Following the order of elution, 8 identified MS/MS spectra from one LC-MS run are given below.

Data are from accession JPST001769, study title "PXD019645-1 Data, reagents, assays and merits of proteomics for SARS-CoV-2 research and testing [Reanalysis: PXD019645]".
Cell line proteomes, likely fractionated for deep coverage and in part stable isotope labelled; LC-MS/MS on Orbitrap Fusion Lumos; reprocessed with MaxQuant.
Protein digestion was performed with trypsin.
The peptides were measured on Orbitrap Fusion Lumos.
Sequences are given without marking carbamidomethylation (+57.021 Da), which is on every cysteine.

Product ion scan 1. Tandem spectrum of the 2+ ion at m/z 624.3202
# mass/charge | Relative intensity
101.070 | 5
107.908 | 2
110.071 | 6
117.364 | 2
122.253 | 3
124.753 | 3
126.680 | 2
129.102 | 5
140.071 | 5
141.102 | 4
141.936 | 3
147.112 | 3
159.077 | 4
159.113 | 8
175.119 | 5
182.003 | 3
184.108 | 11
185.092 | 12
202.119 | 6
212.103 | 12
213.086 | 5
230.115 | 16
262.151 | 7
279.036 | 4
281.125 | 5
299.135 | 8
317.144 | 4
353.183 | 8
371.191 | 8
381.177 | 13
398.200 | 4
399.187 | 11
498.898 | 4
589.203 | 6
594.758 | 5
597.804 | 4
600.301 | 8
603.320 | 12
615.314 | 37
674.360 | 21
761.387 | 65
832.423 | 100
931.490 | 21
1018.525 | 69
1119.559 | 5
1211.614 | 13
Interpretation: QTSVASANQVSR (prob. 0.99)
Assigned peaks: 101.070 -> a1+, 159.077 -> internal AS, 175.119 -> y1+, 202.119 -> a2+, 212.103 -> b2-H2O+, 213.086 -> b2-NH3+, 230.115 -> b2+, 262.151 -> y2+, 299.135 -> b3-H2O+, 317.144 -> b3+, 398.200 -> b4-H2O+, 399.187 -> b4-NH3+, 603.320 -> y5+, 615.314 -> precursor-H2O++, 674.360 -> y6+, 761.387 -> y7+, 832.423 -> y8+, 931.490 -> y9+, 1018.525 -> y10+, 1119.559 -> y11+

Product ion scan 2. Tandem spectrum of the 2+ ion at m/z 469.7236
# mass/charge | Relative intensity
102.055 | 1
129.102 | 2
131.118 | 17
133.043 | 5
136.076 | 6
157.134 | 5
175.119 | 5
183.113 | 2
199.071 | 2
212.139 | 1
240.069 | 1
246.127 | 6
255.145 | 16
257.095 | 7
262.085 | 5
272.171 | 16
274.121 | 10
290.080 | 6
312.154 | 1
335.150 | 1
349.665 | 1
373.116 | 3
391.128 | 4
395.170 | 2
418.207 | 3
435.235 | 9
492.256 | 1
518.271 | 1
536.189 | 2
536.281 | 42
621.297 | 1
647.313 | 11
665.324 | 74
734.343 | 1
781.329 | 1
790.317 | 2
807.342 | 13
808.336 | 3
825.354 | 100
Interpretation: ICETYPR (prob. 0.99)
Assigned peaks: 102.055 -> E immonium, 133.043 -> C(cam) immonium, 136.076 -> Y immonium, 175.119 -> y1+, 246.127 -> a2+, 255.145 -> y2-NH3+, 262.085 -> internal CE-CO, 272.171 -> y2+, 274.121 -> b2+, 290.080 -> internal CE, 373.116 -> internal CET-H2O, 391.128 -> internal CET, 418.207 -> y3-NH3+, 435.235 -> y3+, 518.271 -> y4-H2O+, 536.281 -> y4+, 647.313 -> y5-H2O+, 665.324 -> y5+, 807.342 -> y6-H2O+, 825.354 -> y6+

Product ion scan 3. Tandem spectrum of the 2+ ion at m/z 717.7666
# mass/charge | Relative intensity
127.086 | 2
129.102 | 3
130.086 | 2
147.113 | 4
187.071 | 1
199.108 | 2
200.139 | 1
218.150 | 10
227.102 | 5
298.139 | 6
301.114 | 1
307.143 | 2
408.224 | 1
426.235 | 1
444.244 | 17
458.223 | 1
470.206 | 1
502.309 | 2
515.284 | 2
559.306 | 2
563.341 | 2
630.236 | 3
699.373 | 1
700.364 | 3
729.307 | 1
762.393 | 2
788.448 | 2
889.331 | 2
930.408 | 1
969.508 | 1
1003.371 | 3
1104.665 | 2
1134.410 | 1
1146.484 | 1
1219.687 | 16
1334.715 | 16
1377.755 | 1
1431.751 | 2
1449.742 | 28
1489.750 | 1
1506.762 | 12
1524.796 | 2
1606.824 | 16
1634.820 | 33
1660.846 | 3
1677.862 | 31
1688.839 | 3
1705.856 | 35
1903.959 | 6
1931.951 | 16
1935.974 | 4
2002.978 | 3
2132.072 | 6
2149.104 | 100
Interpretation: GENMNCVCYCK (prob. 0.90)
Assigned peaks: 129.102 -> y1-H2O+, 130.086 -> y1-NH3+, 147.113 -> y1+, 187.071 -> b2+, 301.114 -> b3+, 307.143 -> y2+, 470.206 -> y3+, 630.236 -> y4+, 729.307 -> y5+, 889.331 -> y6+, 1003.371 -> y7+, 1134.410 -> y8+

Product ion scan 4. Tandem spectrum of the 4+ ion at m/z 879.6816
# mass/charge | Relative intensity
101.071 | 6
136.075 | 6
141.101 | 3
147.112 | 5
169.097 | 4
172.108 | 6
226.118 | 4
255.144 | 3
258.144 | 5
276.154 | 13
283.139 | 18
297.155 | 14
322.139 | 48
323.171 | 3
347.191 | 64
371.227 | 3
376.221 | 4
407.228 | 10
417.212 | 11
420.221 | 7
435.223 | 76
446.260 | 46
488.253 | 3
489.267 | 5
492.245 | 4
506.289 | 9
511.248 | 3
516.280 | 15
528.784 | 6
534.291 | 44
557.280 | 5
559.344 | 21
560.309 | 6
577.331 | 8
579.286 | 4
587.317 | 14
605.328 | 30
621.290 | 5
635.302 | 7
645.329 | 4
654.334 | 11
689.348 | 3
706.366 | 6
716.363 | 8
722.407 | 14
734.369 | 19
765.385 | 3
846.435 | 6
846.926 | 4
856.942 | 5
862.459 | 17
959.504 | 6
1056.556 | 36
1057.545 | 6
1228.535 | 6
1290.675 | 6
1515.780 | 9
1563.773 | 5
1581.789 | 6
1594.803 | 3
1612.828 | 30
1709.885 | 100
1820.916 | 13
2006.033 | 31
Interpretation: AATEGVGEAAQGGEPGQPAQPPPQPHPPPPQQQHK (prob. 0.90)
Assigned peaks: 101.071 -> Q immonium, 147.112 -> y1+, 226.118 -> b3-H2O+, 283.139 -> internal PGQ, 297.155 -> internal QPA, 323.171 -> internal QPP, 420.221 -> internal QPPP, 511.248 -> b6-H2O+, 528.784 -> y9++, 557.280 -> internal PPQPH, 579.286 -> internal PPQQQ, 654.334 -> internal PPPQPH, 846.926 -> y15-NH3++, 862.459 -> y7+, 959.504 -> y8+, 1056.556 -> y9+, 1228.535 -> b14+, 1290.675 -> y11+, 1515.780 -> y13+, 1563.773 -> y31-NH3++, 1612.828 -> y14+, 1709.885 -> y15+, 1820.916 -> y16-NH3+, 2006.033 -> y18+

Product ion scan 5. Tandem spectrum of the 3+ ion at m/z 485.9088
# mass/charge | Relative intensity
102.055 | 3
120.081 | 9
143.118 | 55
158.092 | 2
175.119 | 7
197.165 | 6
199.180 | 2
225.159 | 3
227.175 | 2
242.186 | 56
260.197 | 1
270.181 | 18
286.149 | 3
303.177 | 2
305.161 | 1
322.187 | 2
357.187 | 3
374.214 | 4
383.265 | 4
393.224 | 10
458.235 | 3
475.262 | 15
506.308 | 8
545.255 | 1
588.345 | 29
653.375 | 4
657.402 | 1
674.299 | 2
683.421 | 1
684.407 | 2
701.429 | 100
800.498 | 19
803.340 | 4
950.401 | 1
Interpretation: KADTEEEFLAFR (prob. 0.90)
Assigned peaks: 102.055 -> E immonium, 120.081 -> F immonium, 158.092 -> y1-NH3+, 175.119 -> y1+, 305.161 -> y2-NH3+, 322.187 -> y2+, 393.224 -> y3+, 506.308 -> y4+, 545.255 -> b5+, 653.375 -> y5+, 674.299 -> b6+, 803.340 -> b7+, 950.401 -> b8+

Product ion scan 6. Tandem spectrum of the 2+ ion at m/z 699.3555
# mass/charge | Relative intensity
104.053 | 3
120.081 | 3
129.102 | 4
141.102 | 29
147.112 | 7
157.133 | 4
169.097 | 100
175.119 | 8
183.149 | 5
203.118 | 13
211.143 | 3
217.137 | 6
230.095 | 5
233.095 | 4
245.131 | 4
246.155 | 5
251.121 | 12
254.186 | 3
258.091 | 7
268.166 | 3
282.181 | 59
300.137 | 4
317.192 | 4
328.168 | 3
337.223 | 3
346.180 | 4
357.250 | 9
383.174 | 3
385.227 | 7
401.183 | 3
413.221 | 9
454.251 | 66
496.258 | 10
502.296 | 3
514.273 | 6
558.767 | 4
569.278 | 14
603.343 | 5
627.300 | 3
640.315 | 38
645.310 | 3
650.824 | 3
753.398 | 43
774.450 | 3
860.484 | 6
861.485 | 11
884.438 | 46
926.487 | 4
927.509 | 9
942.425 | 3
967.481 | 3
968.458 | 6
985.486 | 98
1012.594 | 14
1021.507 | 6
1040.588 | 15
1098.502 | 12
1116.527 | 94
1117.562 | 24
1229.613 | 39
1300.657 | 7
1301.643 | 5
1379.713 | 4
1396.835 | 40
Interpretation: PAIMTMLADHAAR (prob. 0.99)
Assigned peaks: 104.053 -> M immonium, 141.102 -> a2+, 169.097 -> b2+, 175.119 -> y1+, 217.137 -> internal IM-CO, 233.095 -> internal MT, 245.131 -> internal IM, 246.155 -> y2+, 254.186 -> a3+, 282.181 -> b3+, 317.192 -> y3+, 328.168 -> internal IMT-H2O, 346.180 -> internal IMT, 385.227 -> a4+, 413.221 -> b4+, 454.251 -> y4+, 496.258 -> b5-H2O+, 514.273 -> b5+, 558.767 -> y10++, 569.278 -> y5+, 627.300 -> b6-H2O+, 640.315 -> y6+, 645.310 -> b6+, 650.824 -> y12++, 753.398 -> y7+, 884.438 -> y8+, 967.481 -> y9-H2O+, 968.458 -> y9-NH3+, 985.486 -> y9+, 1116.527 -> y10+, 1229.613 -> y11+, 1300.657 -> y12+

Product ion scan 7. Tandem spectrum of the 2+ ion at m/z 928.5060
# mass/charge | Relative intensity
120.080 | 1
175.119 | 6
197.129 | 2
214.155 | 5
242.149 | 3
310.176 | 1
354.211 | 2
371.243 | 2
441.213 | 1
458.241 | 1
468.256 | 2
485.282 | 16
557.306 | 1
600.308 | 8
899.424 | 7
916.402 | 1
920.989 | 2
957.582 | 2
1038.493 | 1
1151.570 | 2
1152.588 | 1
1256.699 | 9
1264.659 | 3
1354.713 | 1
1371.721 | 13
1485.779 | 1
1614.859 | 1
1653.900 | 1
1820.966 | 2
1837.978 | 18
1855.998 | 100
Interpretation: QIFSVILRPSDDNPVR (prob. 0.90)
Assigned peaks: 120.080 -> F immonium, 175.119 -> y1+, 197.129 -> internal PV, 214.155 -> a2+, 242.149 -> b2+, 354.211 -> y3-NH3+, 371.243 -> y3+, 441.213 -> y8-H2O++, 458.241 -> b4-H2O+, 468.256 -> y4-NH3+, 485.282 -> y4+, 557.306 -> b5-H2O+, 600.308 -> y5+, 899.424 -> y8+, 957.582 -> b8+, 1038.493 -> y9-NH3+, 1151.570 -> y10-NH3+, 1256.699 -> b11+, 1264.659 -> y11-NH3+, 1354.713 -> b12-NH3+, 1371.721 -> b12+, 1485.779 -> b13+, 1614.859 -> y14+, 1855.998 -> precursor+

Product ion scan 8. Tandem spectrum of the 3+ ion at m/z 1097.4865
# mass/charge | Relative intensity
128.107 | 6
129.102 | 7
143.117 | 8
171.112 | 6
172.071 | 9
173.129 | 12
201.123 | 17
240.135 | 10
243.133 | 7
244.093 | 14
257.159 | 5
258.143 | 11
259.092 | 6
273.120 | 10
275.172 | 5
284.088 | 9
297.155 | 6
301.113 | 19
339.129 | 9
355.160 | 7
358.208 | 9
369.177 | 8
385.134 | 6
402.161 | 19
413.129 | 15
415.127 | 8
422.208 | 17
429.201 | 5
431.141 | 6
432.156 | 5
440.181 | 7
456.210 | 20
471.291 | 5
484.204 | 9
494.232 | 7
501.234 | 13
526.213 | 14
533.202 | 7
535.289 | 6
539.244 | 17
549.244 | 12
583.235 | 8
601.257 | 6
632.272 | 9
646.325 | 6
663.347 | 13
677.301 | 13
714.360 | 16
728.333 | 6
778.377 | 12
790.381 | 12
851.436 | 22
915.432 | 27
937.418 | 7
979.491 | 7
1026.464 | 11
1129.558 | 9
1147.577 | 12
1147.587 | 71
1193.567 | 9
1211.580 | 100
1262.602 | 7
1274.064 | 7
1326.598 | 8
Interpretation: VTGNEMLGLEEGDLEDDFDPAQHDQLM[Oxidation]QK (prob. 0.90)
Assigned peaks: 129.102 -> y1-H2O+, 173.129 -> a2+, 201.123 -> b2+, 240.135 -> b3-H2O+, 257.159 -> y2-H2O+, 258.143 -> b3+, 273.120 -> internal TGN, 275.172 -> y2+, 297.155 -> internal PAQ, 301.113 -> internal GNE, 355.160 -> b4-NH3+, 358.208 -> y3-CH4SO+, 402.161 -> internal TGNE, 422.208 -> y3+, 429.201 -> internal GLEE, 431.141 -> internal EEGD, 432.156 -> internal GNEM, 471.291 -> y4-CH4SO+, 484.204 -> b5-NH3+, 494.232 -> internal HDQL, 501.234 -> b5+, 535.289 -> y4+, 549.244 -> internal PAQHD, 632.272 -> b6+, 646.325 -> y5-NH3+, 663.347 -> y5+, 677.301 -> internal PAQHDQ, 728.333 -> b7-NH3+, 778.377 -> y6+, 851.436 -> y7-CH4SO+, 915.432 -> y7+, 979.491 -> y8-CH4SO+, 1026.464 -> y8-NH3+, 1147.587 -> y10-CH4SO+, 1193.567 -> y10-H2O+, 1211.580 -> y10+, 1262.602 -> y11-CH4SO+, 1326.598 -> y11+